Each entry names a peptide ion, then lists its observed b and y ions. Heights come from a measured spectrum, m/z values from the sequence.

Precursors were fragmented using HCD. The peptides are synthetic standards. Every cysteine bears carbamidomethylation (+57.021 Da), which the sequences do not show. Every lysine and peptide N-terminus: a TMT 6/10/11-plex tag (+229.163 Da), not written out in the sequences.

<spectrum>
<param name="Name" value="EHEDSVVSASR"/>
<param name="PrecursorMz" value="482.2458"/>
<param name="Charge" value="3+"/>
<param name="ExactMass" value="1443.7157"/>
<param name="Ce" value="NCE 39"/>
<ions>
<pt MZ="175.119" y="37" label="y1"/>
<pt MZ="248.639" y="30" label="b2++"/>
<pt MZ="260.148" y="2" label="y5++"/>
<pt MZ="262.151" y="5" label="y2"/>
<pt MZ="313.161" y="29" label="b3++"/>
<pt MZ="333.188" y="10" label="y3"/>
<pt MZ="359.213" y="29" label="b1"/>
<pt MZ="370.674" y="100" label="b4++"/>
<pt MZ="414.190" y="62" label="b5++"/>
<pt MZ="420.220" y="81" label="y4"/>
<pt MZ="496.272" y="51" label="b2"/>
<pt MZ="519.289" y="96" label="y5"/>
<pt MZ="618.357" y="14" label="y6"/>
<pt MZ="625.314" y="9" label="b3"/>
<pt MZ="705.389" y="20" label="y7"/>
<pt MZ="740.341" y="17" label="b4"/>
<pt MZ="820.416" y="10" label="y8"/>
<pt MZ="827.373" y="15" label="b5"/>
<pt MZ="926.442" y="4" label="b6"/>
</ions>
</spectrum>

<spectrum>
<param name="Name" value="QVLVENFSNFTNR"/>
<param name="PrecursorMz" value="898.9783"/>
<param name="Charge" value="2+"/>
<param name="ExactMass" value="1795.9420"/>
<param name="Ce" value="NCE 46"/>
<ions>
<pt MZ="175.119" y="28" label="y1"/>
<pt MZ="289.162" y="7" label="y2"/>
<pt MZ="358.229" y="100" label="b1"/>
<pt MZ="390.210" y="5" label="y3"/>
<pt MZ="457.297" y="55" label="b2"/>
<pt MZ="537.278" y="4" label="y4"/>
<pt MZ="570.381" y="45" label="b3"/>
<pt MZ="651.321" y="3" label="y5"/>
<pt MZ="669.450" y="20" label="b4"/>
<pt MZ="738.353" y="3" label="y6"/>
<pt MZ="798.492" y="14" label="b5"/>
<pt MZ="885.421" y="2" label="y7"/>
<pt MZ="912.535" y="9" label="b6"/>
<pt MZ="999.464" y="4" label="y8"/>
<pt MZ="1128.507" y="2" label="y9"/>
<pt MZ="1227.575" y="1" label="y10"/>
<pt MZ="1340.659" y="1" label="y11"/>
</ions>
</spectrum>

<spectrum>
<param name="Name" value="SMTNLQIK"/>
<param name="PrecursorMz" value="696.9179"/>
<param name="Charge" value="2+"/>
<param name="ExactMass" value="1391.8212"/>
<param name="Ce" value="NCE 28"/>
<ions>
<pt MZ="317.202" y="28" label="b1"/>
<pt MZ="376.276" y="100" label="y1"/>
<pt MZ="448.243" y="31" label="b2"/>
<pt MZ="489.360" y="35" label="y2"/>
<pt MZ="549.290" y="20" label="b3"/>
<pt MZ="617.418" y="37" label="y3"/>
<pt MZ="663.333" y="29" label="b4"/>
<pt MZ="730.502" y="22" label="y4"/>
<pt MZ="776.417" y="34" label="b5"/>
<pt MZ="844.545" y="21" label="y5"/>
<pt MZ="904.476" y="44" label="b6"/>
<pt MZ="945.593" y="21" label="y6"/>
<pt MZ="1017.560" y="41" label="b7"/>
<pt MZ="1076.634" y="18" label="y7"/>
</ions>
</spectrum>

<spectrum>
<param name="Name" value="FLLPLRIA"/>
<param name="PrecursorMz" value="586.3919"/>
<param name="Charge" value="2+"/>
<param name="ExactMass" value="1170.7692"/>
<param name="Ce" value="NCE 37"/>
<ions>
<pt MZ="203.139" y="9" label="y2"/>
<pt MZ="359.240" y="5" label="y3"/>
<pt MZ="377.239" y="36" label="b1"/>
<pt MZ="472.324" y="4" label="y4"/>
<pt MZ="485.326" y="64" label="b6++"/>
<pt MZ="490.323" y="50" label="b2"/>
<pt MZ="541.868" y="5" label="b7++"/>
<pt MZ="569.377" y="27" label="y5"/>
<pt MZ="603.407" y="100" label="b3"/>
<pt MZ="682.461" y="13" label="y6"/>
<pt MZ="700.460" y="3" label="b4"/>
<pt MZ="795.545" y="20" label="y7"/>
<pt MZ="813.544" y="11" label="b5"/>
</ions>
</spectrum>

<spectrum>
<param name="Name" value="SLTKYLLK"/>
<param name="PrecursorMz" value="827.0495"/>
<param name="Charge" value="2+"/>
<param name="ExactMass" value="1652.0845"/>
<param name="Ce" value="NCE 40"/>
<ions>
<pt MZ="317.202" y="55" label="b1"/>
<pt MZ="376.276" y="100" label="y1"/>
<pt MZ="430.286" y="37" label="b2"/>
<pt MZ="444.800" y="9" label="b4++"/>
<pt MZ="489.360" y="51" label="y2"/>
<pt MZ="526.331" y="24" label="b5++"/>
<pt MZ="531.334" y="32" label="b3"/>
<pt MZ="561.886" y="10" label="y5++"/>
<pt MZ="582.873" y="21" label="b6++"/>
<pt MZ="602.444" y="37" label="y3"/>
<pt MZ="612.410" y="11" label="y6++"/>
<pt MZ="639.415" y="8" label="b7++"/>
<pt MZ="668.952" y="15" label="y7++"/>
<pt MZ="765.507" y="46" label="y4"/>
<pt MZ="888.592" y="69" label="b4"/>
<pt MZ="1051.655" y="77" label="b5"/>
<pt MZ="1122.765" y="20" label="y5"/>
<pt MZ="1164.739" y="65" label="b6"/>
<pt MZ="1223.813" y="14" label="y6"/>
<pt MZ="1277.823" y="35" label="b7"/>
<pt MZ="1336.897" y="8" label="y7"/>
</ions>
</spectrum>